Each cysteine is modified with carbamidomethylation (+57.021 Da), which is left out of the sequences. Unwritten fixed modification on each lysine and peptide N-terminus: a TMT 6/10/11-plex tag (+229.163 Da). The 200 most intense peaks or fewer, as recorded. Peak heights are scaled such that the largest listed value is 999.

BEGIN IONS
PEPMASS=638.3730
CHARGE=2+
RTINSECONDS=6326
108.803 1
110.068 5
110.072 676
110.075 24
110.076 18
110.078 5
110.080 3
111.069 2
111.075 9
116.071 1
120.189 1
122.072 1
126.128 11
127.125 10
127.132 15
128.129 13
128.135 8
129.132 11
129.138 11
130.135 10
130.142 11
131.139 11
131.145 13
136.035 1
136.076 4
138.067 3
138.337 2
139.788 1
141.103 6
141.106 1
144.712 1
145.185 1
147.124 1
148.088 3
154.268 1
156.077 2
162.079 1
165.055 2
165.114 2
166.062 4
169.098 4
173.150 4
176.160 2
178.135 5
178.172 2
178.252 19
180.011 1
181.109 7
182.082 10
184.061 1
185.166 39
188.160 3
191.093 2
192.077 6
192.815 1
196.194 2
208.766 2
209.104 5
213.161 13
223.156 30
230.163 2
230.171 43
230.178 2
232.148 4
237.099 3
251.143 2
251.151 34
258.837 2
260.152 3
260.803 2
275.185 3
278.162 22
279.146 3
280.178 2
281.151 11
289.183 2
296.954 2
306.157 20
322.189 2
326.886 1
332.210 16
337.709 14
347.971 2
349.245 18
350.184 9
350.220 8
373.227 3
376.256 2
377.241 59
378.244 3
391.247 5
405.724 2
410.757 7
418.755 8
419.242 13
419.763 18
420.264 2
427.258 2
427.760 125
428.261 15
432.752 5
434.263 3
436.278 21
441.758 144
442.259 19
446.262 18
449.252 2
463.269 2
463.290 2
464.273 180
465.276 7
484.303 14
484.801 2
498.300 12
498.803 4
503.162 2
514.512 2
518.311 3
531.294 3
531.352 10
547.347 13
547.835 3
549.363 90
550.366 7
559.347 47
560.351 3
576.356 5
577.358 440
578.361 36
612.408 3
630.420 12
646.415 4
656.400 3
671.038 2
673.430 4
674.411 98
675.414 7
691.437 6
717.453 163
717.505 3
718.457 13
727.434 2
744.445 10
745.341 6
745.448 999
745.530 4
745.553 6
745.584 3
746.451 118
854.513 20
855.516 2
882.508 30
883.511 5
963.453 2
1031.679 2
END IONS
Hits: {"FSIPAHLVY": 0.99}
PTMs: only the fixed ones
Molecular formula: C60[13C]4H95N12[15N]O14
Theoretical neutral mass: 1274.7226 Da
Precursor error: +6.9 ppm
Share of listed intensity explained: 84%
Bonds covered: 8 of 8
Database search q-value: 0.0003
Source protein: 5-methylthioadenosine/S-adenosylhomocysteine deaminase (mtaD, B8FRL9)
Location: 377-385
Cleavage: one end was not made by the enzyme
Order not fixed by the main ion series: none
Peak labels: 110.072 = Imm-H, 126.128 = reporter ion, 127.125 = reporter ion, 127.132 = reporter ion, 128.129 = reporter ion, 128.135 = reporter ion, 129.132 = reporter ion, 129.138 = reporter ion, 130.135 = reporter ion, 130.142 = reporter ion, 131.139 = reporter ion, 131.145 = reporter ion, 136.076 = Imm-Y, 141.103 = int(PA-28), 169.098 = int(PA), 181.109 = int(AH-28), 182.082 = y1, 185.166 = int(LV-28), 209.104 = int(AH), 213.161 = int(LV), 223.156 = int(HL-28), 230.171 = tag ion, 251.151 = int(HL), 281.151 = y2, 306.157 = int(PAH), 322.189 = int(AHL), 349.245 = a1, 350.220 = int(HLV), 377.241 = b1, 378.244 = b1 isotope, 419.242 = int(IPAH), 432.752 = b6-18^2+, 436.278 = a2, 441.758 = b6^2+, 442.259 = b6^2+ isotope, 446.262 = b2-18, 464.273 = b2, 465.276 = b2 isotope, 498.300 = b7^2+, 498.803 = b7^2+ isotope, 518.311 = int(PAHLV), 531.294 = y4, 547.835 = b8^2+, 549.363 = a3, 550.366 = a3 isotope, 559.347 = b3-18, 560.351 = b3-18 isotope, 577.358 = b3, 578.361 = b3 isotope, 646.415 = a4, 656.400 = b4-18, 674.411 = b4, 675.414 = b4 isotope, 717.453 = a5, 718.457 = a5 isotope, 727.434 = b5-18, 745.448 = b5, 854.513 = a6, 855.516 = a6 isotope, 882.508 = b6, 883.511 = b6 isotope

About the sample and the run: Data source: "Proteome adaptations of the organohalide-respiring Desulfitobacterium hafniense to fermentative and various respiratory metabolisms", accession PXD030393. Taxonomy: Desulfitobacterium hafniense DCB-2. Sample conditions: strain: DCB-2; material: cells; extract: OFF-Gel peptide fraction; fraction: 09. Proteins were digested with trypsin. For these measurements the instrument was Orbitrap Fusion Lumos and fragmentation was done by HCD.